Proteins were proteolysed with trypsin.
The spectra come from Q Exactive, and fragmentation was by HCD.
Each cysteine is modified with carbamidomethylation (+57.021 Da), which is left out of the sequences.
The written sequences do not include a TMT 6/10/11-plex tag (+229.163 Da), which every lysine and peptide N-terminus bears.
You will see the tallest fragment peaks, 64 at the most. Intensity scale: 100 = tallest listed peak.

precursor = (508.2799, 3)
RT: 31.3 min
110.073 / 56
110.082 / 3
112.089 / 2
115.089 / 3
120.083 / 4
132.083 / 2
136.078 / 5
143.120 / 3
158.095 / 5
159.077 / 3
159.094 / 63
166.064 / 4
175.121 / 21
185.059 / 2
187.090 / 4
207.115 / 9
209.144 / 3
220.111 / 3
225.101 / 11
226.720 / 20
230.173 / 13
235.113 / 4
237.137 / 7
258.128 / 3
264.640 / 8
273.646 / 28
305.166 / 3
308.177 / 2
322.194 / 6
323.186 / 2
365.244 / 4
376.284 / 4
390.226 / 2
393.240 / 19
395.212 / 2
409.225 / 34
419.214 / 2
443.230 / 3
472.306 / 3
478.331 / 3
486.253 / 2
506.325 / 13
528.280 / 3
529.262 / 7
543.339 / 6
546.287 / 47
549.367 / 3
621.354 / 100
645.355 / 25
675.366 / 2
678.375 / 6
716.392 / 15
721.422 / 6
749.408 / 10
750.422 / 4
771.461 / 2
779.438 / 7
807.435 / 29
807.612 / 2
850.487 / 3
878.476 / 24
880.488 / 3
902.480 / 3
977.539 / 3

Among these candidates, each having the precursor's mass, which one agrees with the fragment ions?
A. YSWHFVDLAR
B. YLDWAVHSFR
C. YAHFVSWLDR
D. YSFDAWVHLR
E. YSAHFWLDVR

The answer is B.

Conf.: high, 99%
Matched peaks: b3 = 621.354; imm(W) = 159.094; imm(H) = 110.073; y4 = 546.287; y3 = 409.225; b4 = 807.435; y4²⁺ = 273.646; y5 = 645.355; b5 = 878.476; y1 = 175.121; b1 = 393.240; y6 = 716.392; tag ion = 230.173; b2 = 506.325; int(HS) = 225.101; int(SF-CO) = 207.115; y4-H2O²⁺ = 264.640; y4-NH3 = 529.262; int(VH) = 237.137; a4 = 779.438; y2 = 322.194; imm(Y) = 136.078; y1-NH3 = 158.095; a1 = 365.244; int(SF) = 235.113; imm(F) = 120.083; y4-H2O = 528.280; y7-NH3²⁺ = 443.230; int(VH-CO) = 209.144; b6 = 977.539; y7 = 902.480; a5 = 850.487; a2 = 478.331; y2-NH3 = 305.166; int(WA) = 258.128; imm(R-NH3) = 112.089; int(AVHS) = 395.212; int(AVH) = 308.177